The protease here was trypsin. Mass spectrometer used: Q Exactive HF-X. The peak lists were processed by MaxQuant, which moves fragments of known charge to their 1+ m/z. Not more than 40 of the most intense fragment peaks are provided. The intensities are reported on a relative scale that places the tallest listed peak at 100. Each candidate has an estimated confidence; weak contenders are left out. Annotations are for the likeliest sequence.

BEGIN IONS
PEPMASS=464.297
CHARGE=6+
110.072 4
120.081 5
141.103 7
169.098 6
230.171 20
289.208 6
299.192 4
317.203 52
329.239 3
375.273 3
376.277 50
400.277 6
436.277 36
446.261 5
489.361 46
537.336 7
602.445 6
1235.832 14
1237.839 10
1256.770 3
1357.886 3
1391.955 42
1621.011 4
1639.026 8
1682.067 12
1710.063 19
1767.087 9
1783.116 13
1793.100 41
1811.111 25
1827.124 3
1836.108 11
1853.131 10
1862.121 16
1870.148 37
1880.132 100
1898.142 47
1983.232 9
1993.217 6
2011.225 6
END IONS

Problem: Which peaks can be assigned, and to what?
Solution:
mz,ion
376.277,y1 +K[+229.1629]
489.361,y2 +L
602.445,y3 +I
329.239,b1 +[+229.1629]-V
400.277,b2 +A
537.336,b3 +H
1357.886,b8
1639.026,b11 +PPS
1710.063,b12 +A
1811.111,b13 +T
1898.142,b14 +S
2011.225,b15 +I
1621.011,b11-H2O
1793.100,b13-H2O
1880.132,b14-H2O
1993.217,b15-H2O
1682.067,a12
1783.116,a13
1870.148,a14
1983.232,a15
141.103,internal PA-CO
169.098,internal PA
110.072,imm H
230.171,cleaved tag

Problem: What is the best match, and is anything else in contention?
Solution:
1. [+229.1629]-VAHPIRPK[+229.1629]PPSATSIPAILK[+229.1629] | very strong

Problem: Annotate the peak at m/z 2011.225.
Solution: m/z 2011.225, ion b15, the first 15 residues (VAHPIRPKPPSATSI), charge 1+.

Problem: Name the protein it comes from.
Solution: Pre-mRNA-processing factor 19 (PRPF19, Q9UMS4), residues 57 to 76.

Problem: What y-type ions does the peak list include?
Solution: y1, y2 and y3.

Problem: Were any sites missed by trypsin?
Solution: Missed cleavages: none.